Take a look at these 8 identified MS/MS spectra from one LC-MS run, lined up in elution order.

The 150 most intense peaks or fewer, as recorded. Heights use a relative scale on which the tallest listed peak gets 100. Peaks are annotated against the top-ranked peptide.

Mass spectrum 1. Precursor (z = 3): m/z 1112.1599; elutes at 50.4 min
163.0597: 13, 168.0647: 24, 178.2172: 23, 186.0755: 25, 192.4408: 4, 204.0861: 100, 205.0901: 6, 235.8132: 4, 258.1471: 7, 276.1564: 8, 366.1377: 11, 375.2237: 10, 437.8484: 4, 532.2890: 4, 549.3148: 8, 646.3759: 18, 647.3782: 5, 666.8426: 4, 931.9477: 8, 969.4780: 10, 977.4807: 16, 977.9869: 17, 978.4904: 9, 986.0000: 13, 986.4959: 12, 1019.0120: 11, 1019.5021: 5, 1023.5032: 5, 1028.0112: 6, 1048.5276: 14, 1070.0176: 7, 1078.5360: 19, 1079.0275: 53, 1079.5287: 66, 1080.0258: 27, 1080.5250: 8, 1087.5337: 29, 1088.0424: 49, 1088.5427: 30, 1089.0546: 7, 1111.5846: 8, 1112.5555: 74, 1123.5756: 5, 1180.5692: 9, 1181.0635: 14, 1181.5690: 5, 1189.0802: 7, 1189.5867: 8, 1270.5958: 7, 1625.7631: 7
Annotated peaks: 168.0647: oxonium HexNAc-2H2O | 186.0755: oxonium HexNAc-H2O | 204.0861: oxonium HexNAc | 205.0901: oxonium HexNAc+i | 258.1471: y2-H2O | 276.1564: y2 | 366.1377: oxonium HexHexNAc | 375.2237: y3 | 532.2890: b5-NH3 | 549.3148: b5 | 646.3759: y6 | 647.3782: y6+i | 986.0000: Y0^2 | 986.4959: Y0^2+i | 1078.5360: b10-H2O | 1087.5337: Y1^2 | 1088.0424: Y1^2+i | 1088.5427: Y1^2+2i | 1123.5756: y10 | 1189.0802: Y2^2 | 1189.5867: Y2^2+i
Leading candidate: QAIHVGNQTFNDGTIVEK carrying about 1362 Da of N-glycan of unsettled composition, taking the precursor as the M+1 isotope peak (confidence 0.90)
Precursor neutral mass: 3333.458 Da

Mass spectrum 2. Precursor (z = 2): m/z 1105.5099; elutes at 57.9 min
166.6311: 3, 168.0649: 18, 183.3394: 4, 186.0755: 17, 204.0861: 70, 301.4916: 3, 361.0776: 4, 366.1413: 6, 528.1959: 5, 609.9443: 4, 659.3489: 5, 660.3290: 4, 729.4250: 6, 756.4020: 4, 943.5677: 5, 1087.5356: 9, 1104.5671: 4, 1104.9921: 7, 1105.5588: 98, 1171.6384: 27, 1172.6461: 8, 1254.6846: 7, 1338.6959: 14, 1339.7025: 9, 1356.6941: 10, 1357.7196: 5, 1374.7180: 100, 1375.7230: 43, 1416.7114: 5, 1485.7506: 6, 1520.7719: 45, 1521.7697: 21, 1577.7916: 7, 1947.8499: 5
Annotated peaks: 168.0649: oxonium HexNAc-2H2O | 186.0755: oxonium HexNAc-H2O | 204.0861: oxonium HexNAc | 366.1413: oxonium HexHexNAc | 528.1959: oxonium Hex2HexNAc | 729.4250: y6 | 943.5677: y8 | 1171.6384: Y0 | 1172.6461: Y0+i | 1374.7180: Y1 | 1375.7230: Y1+i | 1520.7719: Y1+Fuc | 1521.7697: Y1+Fuc+i | 1577.7916: Y2
Leading candidate: N[Glycan:HexNAc2Hex3Fuc1]NTIVNELVR (confidence 0.90)
Bonds covered: 2 of 9 | Precursor neutral mass: 2209.005 Da | Stretches of unproven order: T3-I4, V5-R10

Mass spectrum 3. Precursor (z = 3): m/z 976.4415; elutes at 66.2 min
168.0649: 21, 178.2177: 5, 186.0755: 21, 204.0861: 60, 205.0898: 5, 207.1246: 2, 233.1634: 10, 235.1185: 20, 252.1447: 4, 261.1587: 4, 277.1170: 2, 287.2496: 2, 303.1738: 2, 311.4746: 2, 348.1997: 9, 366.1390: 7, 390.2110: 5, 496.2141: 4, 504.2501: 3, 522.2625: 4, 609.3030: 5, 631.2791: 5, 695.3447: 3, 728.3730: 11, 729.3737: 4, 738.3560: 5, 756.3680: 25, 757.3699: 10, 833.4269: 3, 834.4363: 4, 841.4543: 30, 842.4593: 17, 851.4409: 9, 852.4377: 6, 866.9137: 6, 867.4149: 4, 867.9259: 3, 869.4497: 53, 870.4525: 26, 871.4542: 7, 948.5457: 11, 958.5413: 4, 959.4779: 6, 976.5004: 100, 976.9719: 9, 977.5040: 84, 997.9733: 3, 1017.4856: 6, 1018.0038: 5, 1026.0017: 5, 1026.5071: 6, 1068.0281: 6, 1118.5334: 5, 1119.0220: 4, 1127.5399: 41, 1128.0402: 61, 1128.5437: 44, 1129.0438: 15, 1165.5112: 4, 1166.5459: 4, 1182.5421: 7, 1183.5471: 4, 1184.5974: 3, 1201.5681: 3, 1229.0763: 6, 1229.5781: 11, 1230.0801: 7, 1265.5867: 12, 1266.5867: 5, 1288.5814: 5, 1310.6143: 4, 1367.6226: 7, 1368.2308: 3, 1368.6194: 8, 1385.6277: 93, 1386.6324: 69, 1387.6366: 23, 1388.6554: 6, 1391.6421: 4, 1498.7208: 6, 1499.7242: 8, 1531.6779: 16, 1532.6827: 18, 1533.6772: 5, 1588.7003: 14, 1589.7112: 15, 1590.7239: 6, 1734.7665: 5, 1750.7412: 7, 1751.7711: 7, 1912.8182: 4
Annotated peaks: 168.0649: oxonium HexNAc-2H2O | 186.0755: oxonium HexNAc-H2O | 204.0861: oxonium HexNAc | 205.0898: oxonium HexNAc+i | 207.1246: internal-PH-CO | 233.1634: a2 | 235.1185: internal-PH | 261.1587: b2 | 348.1997: internal-PHL | 366.1390: oxonium HexHexNAc | 390.2110: y4 | 496.2141: internal-YFNA | 504.2501: y5 | 522.2625: b5 | 728.3730: a7 | 729.3737: a7+i | 738.3560: b7-H2O | 756.3680: b7 | 757.3699: b7+i | 841.4543: a8 | 842.4593: a8+i | 851.4409: b8-H2O | 852.4377: b8-H2O+i | 866.9137: b16^2 | 867.4149: b16^2+i | 869.4497: b8 | 870.4525: b8+i | 871.4542: b8+2i | 1026.0017: Y0^2 | 1026.5071: Y0^2+i | 1127.5399: Y1^2 | 1128.0402: Y1^2+i | 1128.5437: Y1^2+2i | 1129.0438: Y1^2+3i | 1165.5112: y11-NH3 | 1182.5421: y11 | 1183.5471: y11+i | 1229.0763: Y2^2 | 1229.5781: Y2^2+i | 1230.0801: Y2^2+2i
Leading candidate: FLSSSPHLPPSSYFNASGR plus an N-glycan near 876 Da; its composition is open (confidence 0.90)
Precursor neutral mass: 2926.303 Da

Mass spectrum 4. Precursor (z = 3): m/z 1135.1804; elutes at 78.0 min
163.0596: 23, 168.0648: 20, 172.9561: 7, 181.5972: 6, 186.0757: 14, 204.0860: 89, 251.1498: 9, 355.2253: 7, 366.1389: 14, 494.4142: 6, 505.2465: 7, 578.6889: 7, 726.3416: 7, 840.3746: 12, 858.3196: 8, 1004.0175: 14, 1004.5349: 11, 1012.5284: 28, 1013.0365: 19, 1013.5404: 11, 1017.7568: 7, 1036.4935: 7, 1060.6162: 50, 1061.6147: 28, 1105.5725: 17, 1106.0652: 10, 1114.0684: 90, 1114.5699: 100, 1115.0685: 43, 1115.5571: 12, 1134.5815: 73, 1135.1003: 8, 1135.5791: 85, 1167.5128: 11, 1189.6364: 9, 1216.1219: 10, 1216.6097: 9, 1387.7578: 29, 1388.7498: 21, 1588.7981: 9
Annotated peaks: 168.0648: oxonium HexNAc-2H2O | 186.0757: oxonium HexNAc-H2O | 204.0860: oxonium HexNAc | 251.1498: b2 | 366.1389: oxonium HexHexNAc | 505.2465: b5-H2O | 1012.5284: Y0^2 | 1013.0365: Y0^2+i | 1013.5404: Y0^2+2i | 1060.6162: y10 | 1061.6147: y10+i | 1114.0684: Y1^2 | 1114.5699: Y1^2+i | 1115.0685: Y1^2+2i | 1189.6364: y11 | 1387.7578: y13 | 1388.7498: y13+i | 1588.7981: b15-H2O
Leading candidate: HLN[Glycan:HexNAc2Hex6]ASNPTEPATIIFTAAR isolated at M+1 (confidence 0.90)
Bonds covered: 4 of 18 | Precursor neutral mass: 3402.519 Da (M+1 peak) | Stretches of unproven order: H1-L2, N3-N6, P7-T8, P10-R19

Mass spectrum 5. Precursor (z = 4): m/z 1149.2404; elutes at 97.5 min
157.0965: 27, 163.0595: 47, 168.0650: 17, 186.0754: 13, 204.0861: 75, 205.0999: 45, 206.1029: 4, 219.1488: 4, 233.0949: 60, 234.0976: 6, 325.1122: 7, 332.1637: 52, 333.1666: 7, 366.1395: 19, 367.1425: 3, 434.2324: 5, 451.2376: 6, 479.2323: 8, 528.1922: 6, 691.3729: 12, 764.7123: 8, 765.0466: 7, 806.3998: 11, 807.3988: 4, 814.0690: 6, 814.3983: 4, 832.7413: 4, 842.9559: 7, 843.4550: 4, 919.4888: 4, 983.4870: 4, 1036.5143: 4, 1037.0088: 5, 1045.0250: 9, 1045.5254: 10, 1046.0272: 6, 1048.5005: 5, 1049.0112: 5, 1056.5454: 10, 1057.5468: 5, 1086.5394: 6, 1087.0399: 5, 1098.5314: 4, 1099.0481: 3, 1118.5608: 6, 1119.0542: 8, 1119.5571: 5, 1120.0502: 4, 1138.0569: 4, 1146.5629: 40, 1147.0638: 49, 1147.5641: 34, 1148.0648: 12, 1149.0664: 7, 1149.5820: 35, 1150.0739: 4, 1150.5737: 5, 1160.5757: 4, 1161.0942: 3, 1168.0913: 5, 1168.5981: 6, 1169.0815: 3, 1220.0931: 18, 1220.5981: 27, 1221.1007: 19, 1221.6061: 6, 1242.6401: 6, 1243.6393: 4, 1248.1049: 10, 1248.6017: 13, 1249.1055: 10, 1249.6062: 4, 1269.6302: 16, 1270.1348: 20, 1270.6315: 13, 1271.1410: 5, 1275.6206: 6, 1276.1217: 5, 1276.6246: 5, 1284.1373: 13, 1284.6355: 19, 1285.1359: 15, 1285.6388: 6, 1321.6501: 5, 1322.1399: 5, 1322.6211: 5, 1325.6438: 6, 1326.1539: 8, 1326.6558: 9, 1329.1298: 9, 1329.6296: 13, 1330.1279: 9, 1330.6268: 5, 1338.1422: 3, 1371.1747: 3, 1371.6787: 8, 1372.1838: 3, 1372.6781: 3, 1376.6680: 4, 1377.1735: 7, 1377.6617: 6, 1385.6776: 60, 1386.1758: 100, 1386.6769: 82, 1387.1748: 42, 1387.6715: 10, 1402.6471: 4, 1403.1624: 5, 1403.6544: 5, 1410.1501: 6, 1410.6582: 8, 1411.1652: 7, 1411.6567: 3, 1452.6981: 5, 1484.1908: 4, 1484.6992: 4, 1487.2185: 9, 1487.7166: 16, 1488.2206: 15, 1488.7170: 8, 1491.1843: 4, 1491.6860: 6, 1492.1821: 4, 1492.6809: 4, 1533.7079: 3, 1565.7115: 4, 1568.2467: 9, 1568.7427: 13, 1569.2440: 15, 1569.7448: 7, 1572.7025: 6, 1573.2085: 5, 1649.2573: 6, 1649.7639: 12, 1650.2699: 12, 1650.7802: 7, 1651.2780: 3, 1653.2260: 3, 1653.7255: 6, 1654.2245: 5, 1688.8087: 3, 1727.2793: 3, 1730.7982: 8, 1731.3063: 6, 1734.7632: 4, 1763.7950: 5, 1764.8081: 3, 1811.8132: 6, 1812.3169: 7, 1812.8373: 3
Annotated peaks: 168.0650: oxonium HexNAc-2H2O | 186.0754: oxonium HexNAc-H2O | 204.0861: oxonium HexNAc | 205.0999: a2 | 206.1029: a2+i | 233.0949: b2 | 234.0976: b2+i | 332.1637: b3 | 333.1666: b3+i | 366.1395: oxonium HexHexNAc | 367.1425: oxonium HexHexNAc+i | 434.2324: y4 | 451.2376: y8-H2O^2 | 479.2323: b4 | 528.1922: oxonium Hex2HexNAc | 691.3729: y6 | 806.3998: b7 | 807.3988: b7+i | 919.4888: y8 | 1036.5143: y18-NH3^2 | 1037.0088: y18-NH3^2+i | 1045.0250: y18^2 | 1045.5254: y18^2+i | 1046.0272: y18^2+2i | 1056.5454: y9 | 1057.5468: y9+i | 1118.5608: y19^2 | 1119.0542: y19^2+i | 1119.5571: y19^2+2i | 1120.0502: y19^2+3i | 1168.0913: y20^2 | 1168.5981: y20^2+i | 1242.6401: y11 | 1243.6393: y11+i | 1284.1373: Y0^2 | 1284.6355: Y0^2+i | 1285.1359: Y0^2+2i | 1285.6388: Y0^2+3i | 1325.6438: b11 | 1326.6558: b11+i | 1371.6787: y12 | 1372.6781: y12+i | 1385.6776: Y1^2 | 1386.1758: Y1^2+i | 1386.6769: Y1^2+2i | 1387.1748: Y1^2+3i | 1487.2185: Y2^2 | 1487.7166: Y2^2+i | 1488.2206: Y2^2+2i | 1488.7170: Y2^2+3i | 1568.2467: Y3^2 | 1568.7427: Y3^2+i | 1569.2440: Y3^2+2i | 1569.7448: Y3^2+3i | 1649.2573: Y4^2 | 1649.7639: Y4^2+i | 1650.2699: Y4^2+2i | 1650.7802: Y4^2+3i
Leading candidate: TMVFPVMYLN[Glycan:HexNAc2Hex10]ESVHIDKETASR (confidence 0.90)
Bonds covered: 10 of 21 | Precursor neutral mass: 4592.932 Da | Stretches of unproven order: T1-M2, P5-M7, Y8-N10, S12-V13, I15-D16, K17-E18, T19-R22

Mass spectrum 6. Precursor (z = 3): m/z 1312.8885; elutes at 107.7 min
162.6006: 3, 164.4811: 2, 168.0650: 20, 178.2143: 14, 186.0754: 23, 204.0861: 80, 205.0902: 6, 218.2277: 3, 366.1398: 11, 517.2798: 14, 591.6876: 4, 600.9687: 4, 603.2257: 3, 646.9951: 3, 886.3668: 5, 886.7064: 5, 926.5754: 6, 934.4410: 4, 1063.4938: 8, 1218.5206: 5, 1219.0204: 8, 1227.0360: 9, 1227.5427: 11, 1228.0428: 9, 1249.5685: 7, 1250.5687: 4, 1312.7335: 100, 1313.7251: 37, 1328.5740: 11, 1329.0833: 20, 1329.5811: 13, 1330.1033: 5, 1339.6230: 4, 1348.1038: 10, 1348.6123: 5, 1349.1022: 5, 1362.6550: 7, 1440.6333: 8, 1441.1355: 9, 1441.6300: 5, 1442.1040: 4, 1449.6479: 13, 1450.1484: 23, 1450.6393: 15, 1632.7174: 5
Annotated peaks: 168.0650: oxonium HexNAc-2H2O | 186.0754: oxonium HexNAc-H2O | 204.0861: oxonium HexNAc | 205.0902: oxonium HexNAc+i | 366.1398: oxonium HexHexNAc | 517.2798: y4 | 934.4410: y7 | 1063.4938: y8 | 1218.5206: b20^2 | 1219.0204: b20^2+i | 1227.0360: y20^2 | 1227.5427: y20^2+i | 1228.0428: y20^2+2i | 1249.5685: y9 | 1250.5687: y9+i | 1348.1038: Y0^2 | 1348.6123: Y0^2+i | 1362.6550: y10 | 1449.6479: Y1^2 | 1450.1484: Y1^2+i | 1450.6393: Y1^2+2i | 1632.7174: b14
Leading candidate: ELPGVC[Carbamidomethyl]NETMMALWEEC[Carbamidomethyl]KPC[Carbamidomethyl]LK with an N-glycan of about 1241 Da, composition not settled (confidence 0.90)
Precursor neutral mass: 3935.644 Da

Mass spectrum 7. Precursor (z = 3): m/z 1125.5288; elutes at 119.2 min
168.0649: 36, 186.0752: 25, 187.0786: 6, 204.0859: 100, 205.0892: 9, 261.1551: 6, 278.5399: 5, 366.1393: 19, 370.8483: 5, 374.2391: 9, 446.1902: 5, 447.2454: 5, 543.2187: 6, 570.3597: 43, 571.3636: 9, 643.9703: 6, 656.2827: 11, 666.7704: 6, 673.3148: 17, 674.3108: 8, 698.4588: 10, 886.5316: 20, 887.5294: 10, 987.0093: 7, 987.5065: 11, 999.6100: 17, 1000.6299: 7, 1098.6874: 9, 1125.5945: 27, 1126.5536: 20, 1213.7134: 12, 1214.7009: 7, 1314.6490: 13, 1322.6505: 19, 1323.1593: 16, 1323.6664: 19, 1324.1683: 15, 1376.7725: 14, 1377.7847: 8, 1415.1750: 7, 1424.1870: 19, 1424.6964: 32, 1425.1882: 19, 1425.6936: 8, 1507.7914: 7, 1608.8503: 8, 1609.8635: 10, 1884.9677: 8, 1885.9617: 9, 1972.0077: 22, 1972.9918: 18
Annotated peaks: 168.0649: oxonium HexNAc-2H2O | 186.0752: oxonium HexNAc-H2O | 187.0786: oxonium HexNAc-H2O+i | 204.0859: oxonium HexNAc | 205.0892: oxonium HexNAc+i | 261.1551: y2 | 366.1393: oxonium HexHexNAc | 374.2391: y3 | 446.1902: b4 | 570.3597: y5 | 571.3636: y5+i | 656.2827: b6-NH3 | 673.3148: b6 | 698.4588: y6 | 886.5316: y8 | 887.5294: y8+i | 999.6100: y9 | 1098.6874: y10 | 1213.7134: y11 | 1322.6505: Y0^2 | 1323.1593: Y0^2+i | 1323.6664: Y0^2+2i | 1324.1683: Y0^2+3i | 1376.7725: y12 | 1377.7847: y12+i | 1424.1870: Y1^2 | 1424.6964: Y1^2+i | 1425.1882: Y1^2+2i | 1425.6936: Y1^2+3i | 1608.8503: y14 | 1609.8635: y14+i | 1884.9677: y16 | 1885.9617: y16+i | 1972.0077: y17
Leading candidate: TSQEN[Glycan:HexNAc2Hex2]ISFETMYDVLSTKPVLNK (confidence 0.90)
Bonds covered: 13 of 22 | Precursor neutral mass: 3373.565 Da | Stretches of unproven order: T1-E4, N5-I6, F8-E9, T10-M11, S16-T17, P19-V20, N22-K23

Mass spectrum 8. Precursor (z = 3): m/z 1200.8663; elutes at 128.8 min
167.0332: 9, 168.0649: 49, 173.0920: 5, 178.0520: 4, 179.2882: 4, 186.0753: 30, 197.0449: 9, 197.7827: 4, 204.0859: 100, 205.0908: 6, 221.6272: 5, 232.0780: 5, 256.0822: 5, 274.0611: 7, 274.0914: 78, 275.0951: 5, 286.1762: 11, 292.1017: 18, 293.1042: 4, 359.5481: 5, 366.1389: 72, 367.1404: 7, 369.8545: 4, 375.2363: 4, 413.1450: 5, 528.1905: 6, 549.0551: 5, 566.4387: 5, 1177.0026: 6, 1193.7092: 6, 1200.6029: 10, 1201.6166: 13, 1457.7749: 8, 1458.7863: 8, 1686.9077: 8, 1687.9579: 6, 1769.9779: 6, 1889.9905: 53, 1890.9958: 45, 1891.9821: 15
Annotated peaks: 168.0649: oxonium HexNAc-2H2O | 173.0920: b2 | 186.0753: oxonium HexNAc-H2O | 204.0859: oxonium HexNAc | 205.0908: oxonium HexNAc+i | 274.0914: oxonium NeuAc-H2O | 275.0951: oxonium NeuAc-H2O+i | 286.1762: b3 | 292.1017: oxonium NeuAc | 293.1042: oxonium NeuAc+i | 366.1389: oxonium HexHexNAc | 367.1404: oxonium HexHexNAc+i | 375.2363: y3 | 528.1905: oxonium Hex2HexNAc | 1686.9077: Y0 | 1889.9905: Y1 | 1890.9958: Y1+i
Leading candidate: TALFPDLLAQGN[Glycan:HexNAc4Hex5NeuAc1]ASLR (confidence 0.90)
Bonds covered: 3 of 15 | Precursor neutral mass: 3599.577 Da | Stretches of unproven order: T1-A2, F4-A13, S14-R16

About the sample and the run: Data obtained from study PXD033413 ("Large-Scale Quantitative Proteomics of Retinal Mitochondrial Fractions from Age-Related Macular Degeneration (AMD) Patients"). Sample origin: Homo sapiens. Sample conditions: material: retinal pigment epithelium, organelle-enriched fraction; clinical group: no AMD (Minnesota Grading System stage 1). The sample was digested using trypsin. Recorded on Orbitrap Fusion Lumos.